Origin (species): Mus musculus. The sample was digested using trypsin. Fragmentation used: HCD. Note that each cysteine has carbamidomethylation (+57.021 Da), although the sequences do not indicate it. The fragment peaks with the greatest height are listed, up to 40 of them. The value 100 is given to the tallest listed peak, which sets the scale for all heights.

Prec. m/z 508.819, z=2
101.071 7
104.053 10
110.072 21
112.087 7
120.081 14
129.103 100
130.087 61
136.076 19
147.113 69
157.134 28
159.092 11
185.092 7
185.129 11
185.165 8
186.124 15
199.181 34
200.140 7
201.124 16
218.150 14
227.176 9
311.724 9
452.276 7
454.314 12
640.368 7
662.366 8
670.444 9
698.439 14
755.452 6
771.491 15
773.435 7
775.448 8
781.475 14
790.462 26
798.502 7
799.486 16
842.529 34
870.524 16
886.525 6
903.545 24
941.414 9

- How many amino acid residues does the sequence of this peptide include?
  Its length is 9 residues.

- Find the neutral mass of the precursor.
  Computed: 1015.623 Da. Method: (m/z − 1.00728) × 2.

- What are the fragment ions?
  - 147.113: y1 +K
- 218.150: y2 +A
- 790.462: y7
- 903.545: y8 +L
- 452.276: y8²⁺
- 227.176: b2 +IL
- 454.314: b4 +AR
- 698.439: b6 +LM
- 799.486: b7 +T
- 870.524: b8 +A
- 129.103: y1-H2O
- 130.087: y1-NH3
- 200.140: y2-H2O
- 201.124: y2-NH3
- 773.435: y7-NH3
- 886.525: y8-NH3
- 781.475: b7-H2O
- 199.181: a2
- 670.444: a6
- 771.491: a7
- 842.529: a8
- 157.134: int. LA-CO
- 185.129: int. LA
- 104.053: M immonium
- 112.087: R-NH3 immonium

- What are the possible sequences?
  ILARLMTAK (prob. 0.99)

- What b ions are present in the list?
  b2, b4, b6, b7 and b8.

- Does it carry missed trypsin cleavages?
  Cleavage did not occur after R4; the total is 1.

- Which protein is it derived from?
  Presequence protease, mitochondrial (Pitrm1, Q8K411), residues 884 to 892.